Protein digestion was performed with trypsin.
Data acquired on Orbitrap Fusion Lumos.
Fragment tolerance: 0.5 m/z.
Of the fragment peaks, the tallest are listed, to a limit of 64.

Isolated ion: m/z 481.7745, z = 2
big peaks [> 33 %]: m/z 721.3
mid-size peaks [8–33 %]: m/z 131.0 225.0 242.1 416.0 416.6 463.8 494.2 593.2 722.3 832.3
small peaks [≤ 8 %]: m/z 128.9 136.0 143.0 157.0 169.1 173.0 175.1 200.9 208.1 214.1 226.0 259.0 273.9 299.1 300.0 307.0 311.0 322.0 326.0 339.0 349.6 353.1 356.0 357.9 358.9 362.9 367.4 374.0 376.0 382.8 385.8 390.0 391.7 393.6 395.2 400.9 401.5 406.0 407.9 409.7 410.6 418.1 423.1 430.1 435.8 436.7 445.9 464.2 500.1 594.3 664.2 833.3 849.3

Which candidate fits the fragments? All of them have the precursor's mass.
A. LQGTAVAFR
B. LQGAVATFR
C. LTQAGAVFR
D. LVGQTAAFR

The peptide is LQGAVATFR (B). Matched b and y ions by option: 8 for A, 10 for B, 4 for C and 6 for D.

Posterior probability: 0.99
Annotation: 157.0 (y1-H2O+) | 175.1 (y1+) | 214.1 (a2+) | 225.0 (b2-NH3+) | 242.1 (b2+) | 299.1 (b3+) | 353.1 (b4-NH3+) | 416.6 (y8-H2O++ or y8-NH3++) | 423.1 (y3+) | 494.2 (y4+) | 593.2 (y5+) | 594.3 (y5+ isotope) | 664.2 (y6+) | 721.3 (y7+) | 722.3 (y7+ isotope) | 832.3 (y8-NH3+) | 833.3 (y8-NH3+ isotope) | 849.3 (y8+)